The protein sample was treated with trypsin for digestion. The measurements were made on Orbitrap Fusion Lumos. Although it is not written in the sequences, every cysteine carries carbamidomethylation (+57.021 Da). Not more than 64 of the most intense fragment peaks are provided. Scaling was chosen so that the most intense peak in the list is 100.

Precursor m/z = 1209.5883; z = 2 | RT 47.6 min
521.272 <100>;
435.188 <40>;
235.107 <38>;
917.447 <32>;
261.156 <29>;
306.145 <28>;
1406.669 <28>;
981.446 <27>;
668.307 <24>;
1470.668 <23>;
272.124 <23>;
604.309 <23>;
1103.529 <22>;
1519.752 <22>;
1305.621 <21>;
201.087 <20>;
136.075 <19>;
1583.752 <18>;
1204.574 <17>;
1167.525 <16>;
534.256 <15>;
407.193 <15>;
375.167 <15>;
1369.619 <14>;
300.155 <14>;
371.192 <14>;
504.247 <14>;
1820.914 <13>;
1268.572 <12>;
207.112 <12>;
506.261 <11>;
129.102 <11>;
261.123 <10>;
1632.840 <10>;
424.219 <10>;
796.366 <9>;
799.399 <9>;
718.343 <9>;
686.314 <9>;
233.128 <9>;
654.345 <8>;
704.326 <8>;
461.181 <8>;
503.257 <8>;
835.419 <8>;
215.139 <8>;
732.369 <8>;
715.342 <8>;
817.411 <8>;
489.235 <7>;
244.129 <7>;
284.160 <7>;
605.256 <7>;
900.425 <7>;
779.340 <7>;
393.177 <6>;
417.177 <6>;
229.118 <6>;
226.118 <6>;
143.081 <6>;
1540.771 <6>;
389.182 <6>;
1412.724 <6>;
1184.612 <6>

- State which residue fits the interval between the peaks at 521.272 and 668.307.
  Between the peaks lies a gap of 147.035, matching methionine (M) with oxidation, for which the residue mass is 147.035.

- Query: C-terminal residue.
  Lysine, symbol K.

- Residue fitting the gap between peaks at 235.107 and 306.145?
  The residue matching the gap of 71.038 is alanine (A), residue mass 71.037.

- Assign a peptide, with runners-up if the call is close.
  YAAEVSTLLTTTWGQQM[+15.9949]PYNK - confident

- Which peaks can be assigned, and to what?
  y1-H2O 129.102; imm. Y 136.075; int AA 143.081; int AE 201.087; a2 207.112; int TL 215.139; int EV 229.118; int PY-CO 233.128; b2 235.107; y2-NH3 244.129; int PY 261.123; y2 261.156; int AAE 272.124; int AEV 300.155; b3 306.145; int AAEV 371.192; int PYN 375.167; int TTW 389.182; y3-NH3 407.193; b4-H2O 417.177; y3 424.219; b4 435.188; int GQQM[+15.9949] 461.181; y4-NH3 504.247; a5 506.261; y4 521.272; b5 534.256; y5-CH4SO 604.309; y5 668.307; b7-H2O 704.326; y6-CH4SO 732.369; y6-NH3 779.340; y6 796.366; b8-H2O 817.411; b8 835.419; y8-CH4SO 917.447; y8 981.446; y9-CH4SO 1103.529; y9 1167.525; y10-CH4SO 1204.574; y10 1268.572; y11-CH4SO 1305.621; y11 1369.619; y12-CH4SO 1406.669; y12 1470.668; y13-CH4SO 1519.752; y13 1583.752; y14-CH4SO 1632.840; y16-CH4SO 1820.914